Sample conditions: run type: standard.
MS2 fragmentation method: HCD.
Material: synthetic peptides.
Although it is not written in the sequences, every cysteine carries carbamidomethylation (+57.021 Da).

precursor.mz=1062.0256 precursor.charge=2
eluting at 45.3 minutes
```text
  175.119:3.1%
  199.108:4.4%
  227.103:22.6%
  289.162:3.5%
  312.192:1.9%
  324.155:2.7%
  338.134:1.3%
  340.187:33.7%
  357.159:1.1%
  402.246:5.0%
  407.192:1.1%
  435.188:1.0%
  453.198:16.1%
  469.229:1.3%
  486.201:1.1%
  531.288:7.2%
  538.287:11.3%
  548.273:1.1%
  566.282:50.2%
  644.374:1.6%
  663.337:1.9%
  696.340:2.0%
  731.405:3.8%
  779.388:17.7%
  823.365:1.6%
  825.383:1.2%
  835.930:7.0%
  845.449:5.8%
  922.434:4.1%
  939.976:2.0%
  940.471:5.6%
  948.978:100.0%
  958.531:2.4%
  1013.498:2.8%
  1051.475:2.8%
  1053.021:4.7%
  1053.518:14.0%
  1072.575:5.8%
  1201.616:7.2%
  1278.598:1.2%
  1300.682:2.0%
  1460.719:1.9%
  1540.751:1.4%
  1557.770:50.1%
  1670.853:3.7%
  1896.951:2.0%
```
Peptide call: PEPELPCVENLNSIELNR (high)
Modifications: only the fixed ones; Chemical formula: C90H147N25O32S; Calculated monoisotopic mass: 2122.0365 Da; Backbone bonds with an ion: 17 of 17
Explained peaks:
948.98 y16²⁺
566.28 b5
1557.77 y13
340.19 int PEL
227.10 b2
779.39 y13²⁺
453.20 b4
1053.52 prec-NH3²⁺
538.29 a5
531.29 y4
1201.62 y10
835.93 y14²⁺
845.45 y7
1072.58 y9
940.47 y16-NH3²⁺
402.25 y3
1053.02 prec-H2O²⁺
199.11 a2
922.43 b8
731.41 y6
1670.85 y14
289.16 y2
175.12 y1
1051.48 b9
1013.50 y17²⁺
324.16 b3
958.53 y8
1300.68 y11
1896.95 y16
696.34 int PELPCV
939.98 y16-H2O²⁺
1460.72 y12
663.34 b6
823.37 b7
644.37 y5
1540.75 y13-NH3
469.23 int EPEL
1278.60 b11
486.20 int PCVE
548.27 b5-H2O
357.16 int PCV
435.19 b4-H2O